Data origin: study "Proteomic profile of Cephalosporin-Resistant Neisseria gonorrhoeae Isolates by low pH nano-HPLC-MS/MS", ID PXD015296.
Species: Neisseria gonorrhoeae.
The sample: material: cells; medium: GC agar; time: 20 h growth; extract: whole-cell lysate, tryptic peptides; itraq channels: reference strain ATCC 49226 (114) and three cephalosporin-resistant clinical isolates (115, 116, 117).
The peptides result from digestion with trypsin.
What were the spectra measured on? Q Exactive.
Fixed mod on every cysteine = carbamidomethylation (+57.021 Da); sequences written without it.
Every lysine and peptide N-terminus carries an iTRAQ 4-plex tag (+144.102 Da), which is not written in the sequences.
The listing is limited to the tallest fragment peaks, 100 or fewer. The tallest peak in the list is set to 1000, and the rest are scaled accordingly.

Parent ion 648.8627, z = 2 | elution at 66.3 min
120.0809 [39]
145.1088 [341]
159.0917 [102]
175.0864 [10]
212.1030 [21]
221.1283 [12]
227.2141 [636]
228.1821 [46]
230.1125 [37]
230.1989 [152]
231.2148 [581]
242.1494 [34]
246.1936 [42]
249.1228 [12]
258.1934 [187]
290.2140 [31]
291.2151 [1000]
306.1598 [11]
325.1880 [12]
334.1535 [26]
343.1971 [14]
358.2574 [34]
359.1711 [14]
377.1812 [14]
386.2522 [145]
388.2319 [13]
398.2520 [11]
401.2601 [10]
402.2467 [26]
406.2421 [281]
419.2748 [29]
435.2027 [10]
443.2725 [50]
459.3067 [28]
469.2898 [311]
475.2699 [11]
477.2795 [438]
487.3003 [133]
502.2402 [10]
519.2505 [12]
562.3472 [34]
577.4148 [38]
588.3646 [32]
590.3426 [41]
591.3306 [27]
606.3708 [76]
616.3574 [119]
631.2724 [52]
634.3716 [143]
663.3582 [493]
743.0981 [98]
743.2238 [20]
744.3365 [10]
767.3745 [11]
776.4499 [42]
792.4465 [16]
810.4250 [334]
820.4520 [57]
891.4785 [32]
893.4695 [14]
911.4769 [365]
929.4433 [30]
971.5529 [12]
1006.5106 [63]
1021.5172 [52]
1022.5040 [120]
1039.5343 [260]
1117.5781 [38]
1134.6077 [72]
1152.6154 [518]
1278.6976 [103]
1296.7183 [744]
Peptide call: LQTFWADK (99%)
Theoretical neutral mass: 1295.7118 Da
Precursor error: -0.7 ppm
Explained intensity: 69%
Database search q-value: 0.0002
Protein match: Glycine--tRNA ligase alpha subunit (glyQ, Q5F4Y8)
Taxon: Neisseria gonorrhoeae
Order not fixed by the main ion series: none
Peak assignments:
ion	m/z
F immonium	120.0809
whole tag	145.1088
W immonium	159.0917
int. QT-H2O	212.1030
int. TF-CO	221.1283
int. QT	230.1125
a1	230.1989
int. TF	249.1228
b1	258.1934
y1	291.2151
int. FW-CO	306.1598
int. FW	334.1535
a2	358.2574
int. QTF-H2O	359.1711
int. QTF	377.1812
b2	386.2522
y2-H2O	388.2319
y2	406.2421
int. TFW	435.2027
a3	459.3067
b3-H2O	469.2898
y3	477.2795
b3	487.3003
a4	606.3708
b4-H2O	616.3574
b4	634.3716
y4	663.3582
y5	810.4250
b5	820.4520
b6	891.4785
y6-H2O	893.4695
y6	911.4769
b7	1006.5106
y7-H2O	1021.5172
y7-NH3	1022.5040
y7	1039.5343
prec	1296.7183